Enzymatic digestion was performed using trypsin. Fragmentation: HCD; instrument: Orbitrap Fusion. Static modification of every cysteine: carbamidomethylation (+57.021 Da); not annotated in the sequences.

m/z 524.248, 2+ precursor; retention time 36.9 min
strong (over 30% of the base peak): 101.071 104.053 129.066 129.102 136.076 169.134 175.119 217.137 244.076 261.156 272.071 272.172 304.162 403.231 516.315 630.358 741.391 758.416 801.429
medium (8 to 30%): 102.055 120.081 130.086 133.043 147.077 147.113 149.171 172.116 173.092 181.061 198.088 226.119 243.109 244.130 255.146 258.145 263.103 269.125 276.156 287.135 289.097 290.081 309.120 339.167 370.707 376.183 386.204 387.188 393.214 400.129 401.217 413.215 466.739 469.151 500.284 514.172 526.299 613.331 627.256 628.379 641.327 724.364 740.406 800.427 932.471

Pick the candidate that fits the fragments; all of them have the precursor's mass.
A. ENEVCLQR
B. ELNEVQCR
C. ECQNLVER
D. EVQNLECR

Candidate C, ECQNLVER. Matches among the b and y ions: 1 for A, 1 for B, 7 for C and 1 for D.

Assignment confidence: 99%
Fragment assignments: 101.07 -> immonium Q | 102.06 -> a1 | 133.04 -> immonium C(cam) | 175.12 -> y1 | 243.11 -> internal QN | 272.07 -> b2-H2O | 287.14 -> y2-NH3 | 289.10 -> internal CQ | 290.08 -> b2 | 304.16 -> y2 | 370.71 -> y6-H2O++ | 386.20 -> y3-NH3 | 400.13 -> b3-H2O | 403.23 -> y3 | 514.17 -> b4-H2O | 516.32 -> y4 | 613.33 -> y5-NH3 | 627.26 -> b5-H2O | 630.36 -> y5 | 740.41 -> y6-H2O | 741.39 -> y6-NH3 | 758.42 -> y6